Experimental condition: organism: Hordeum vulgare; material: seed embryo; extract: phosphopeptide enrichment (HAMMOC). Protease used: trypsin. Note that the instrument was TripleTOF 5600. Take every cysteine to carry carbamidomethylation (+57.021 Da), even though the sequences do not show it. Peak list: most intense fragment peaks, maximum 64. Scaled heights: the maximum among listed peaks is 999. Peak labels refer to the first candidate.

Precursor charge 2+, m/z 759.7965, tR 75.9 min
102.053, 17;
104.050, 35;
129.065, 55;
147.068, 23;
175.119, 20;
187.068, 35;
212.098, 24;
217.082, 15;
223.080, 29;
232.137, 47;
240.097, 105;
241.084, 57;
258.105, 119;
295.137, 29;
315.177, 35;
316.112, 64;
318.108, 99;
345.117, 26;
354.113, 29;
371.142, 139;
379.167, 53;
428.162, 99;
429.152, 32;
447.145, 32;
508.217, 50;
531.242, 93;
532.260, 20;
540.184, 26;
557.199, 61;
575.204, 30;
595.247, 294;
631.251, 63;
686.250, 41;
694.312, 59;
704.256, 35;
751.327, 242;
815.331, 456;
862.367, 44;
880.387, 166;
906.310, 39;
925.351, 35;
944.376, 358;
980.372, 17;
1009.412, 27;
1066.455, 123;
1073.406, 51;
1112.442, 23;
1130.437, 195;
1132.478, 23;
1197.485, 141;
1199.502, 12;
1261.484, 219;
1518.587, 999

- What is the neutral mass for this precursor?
  M = (m/z − 1.00728) × 2 = 1517.578 Da.

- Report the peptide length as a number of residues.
  13 residues in total.

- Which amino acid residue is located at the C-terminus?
  R (arginine).

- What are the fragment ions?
  y1	175.119
int. SE	217.082
y2	232.137
b2-H2O	240.097
b2-NH3	241.084
b2	258.105
y3-CH4SO	315.177
int. GEE	316.112
int. MGE	318.108
b3-H2O	371.142
b4-H2O	428.162
y4	508.217
b5-H2O	557.199
b5	575.204
y5	595.247
y11++	631.251
b6-H2O	686.250
y6-CH4SO	694.312
b6	704.256
y7	815.331
y8	944.376
y9-CH4SO	1009.412
y9	1073.406
y10-H2O	1112.442
y10	1130.437
y11-CH4SO	1197.485
y11	1261.484
precursor	1518.587

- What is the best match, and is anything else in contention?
  1. EQMGEEGYSEM(+15.99)GR | 99%

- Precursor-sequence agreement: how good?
  The calculated m/z is 759.7954, so the error is +1.4 ppm.

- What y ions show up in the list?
  y1, y2, y4, y5, y7, y8, y9, y10 and y11.